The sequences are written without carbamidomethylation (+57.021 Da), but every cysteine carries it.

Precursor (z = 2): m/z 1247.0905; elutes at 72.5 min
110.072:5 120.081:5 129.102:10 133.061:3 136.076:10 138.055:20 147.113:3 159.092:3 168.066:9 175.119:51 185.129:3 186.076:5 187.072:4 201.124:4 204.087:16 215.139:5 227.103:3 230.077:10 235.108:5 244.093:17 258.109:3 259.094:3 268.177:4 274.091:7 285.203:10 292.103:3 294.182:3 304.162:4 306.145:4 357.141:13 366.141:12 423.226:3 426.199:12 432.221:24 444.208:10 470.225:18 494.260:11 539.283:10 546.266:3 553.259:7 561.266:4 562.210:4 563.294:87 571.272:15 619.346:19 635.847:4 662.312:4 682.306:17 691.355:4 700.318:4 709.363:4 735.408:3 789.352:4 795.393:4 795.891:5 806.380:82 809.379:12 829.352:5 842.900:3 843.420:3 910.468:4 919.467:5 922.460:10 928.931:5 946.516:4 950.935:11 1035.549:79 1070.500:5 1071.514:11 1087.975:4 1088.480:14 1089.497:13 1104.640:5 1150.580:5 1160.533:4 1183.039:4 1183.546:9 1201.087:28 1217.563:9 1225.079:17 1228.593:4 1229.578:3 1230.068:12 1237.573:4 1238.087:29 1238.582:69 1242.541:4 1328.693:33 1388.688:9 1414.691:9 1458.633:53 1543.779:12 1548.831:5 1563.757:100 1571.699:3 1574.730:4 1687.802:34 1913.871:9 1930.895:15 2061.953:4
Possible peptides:
  KRYDQDLCYTDILFTEQER | very high, 99%
Mods: only the fixed ones
Molecular formula: C108H165N29O37S
Theoretical neutral mass: 2492.1642 Da
Precursor error: +0.9 ppm
Bonds covered: 17 of 18
From protein: 116 kDa U5 small nuclear ribonucleoprotein component (EFTUD2, Q15029)
Protein's organism: Homo sapiens
Measured neutral mass: 2492.166 Da
Marked peaks: 175.119 [y1 +R], 304.162 [y2 +E], 432.221 [y3 +Q], 561.266 [y4 +E], 662.312 [y5 +T], 809.379 [y6 +F], 922.460 [y7 +L], 1035.549 [y8 +I], 1150.580 [y9 +D], 1414.691 [y11 +YT], 1574.730 [y12 +C], 1687.802 [y13 +L], 1930.895 [y15 +QD], 1183.039 [y18++ +RYD], 285.203 [b2 +KR], 563.294 [b4 +YD], 691.355 [b5 +Q], 806.380 [b6 +D], 919.467 [b7 +L], 1242.541 [b9 +CY], 1458.633 [b11 +TD], 1571.699 [b12 +I], 842.900 [b13++ +L], 2061.953 [b16 +FTE], 1913.871 [y15-NH3], 268.177 [b2-NH3], 546.266 [b4-NH3], 789.352 [b6-NH3], 1238.087 [parent-H2O++], 1238.582 [parent-NH3++], 244.093 [internal DQ], 258.109 [internal EQ], 120.081 [immonium F], 136.076 [immonium Y], 1183.546 [y18++ M+1]

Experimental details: Sample organism: Homo sapiens. Experimental condition: material: bladder tissue; method: LC-MS/MS, Q Exactive HF. Cleaved with trypsin. Fragmentation mode: HCD.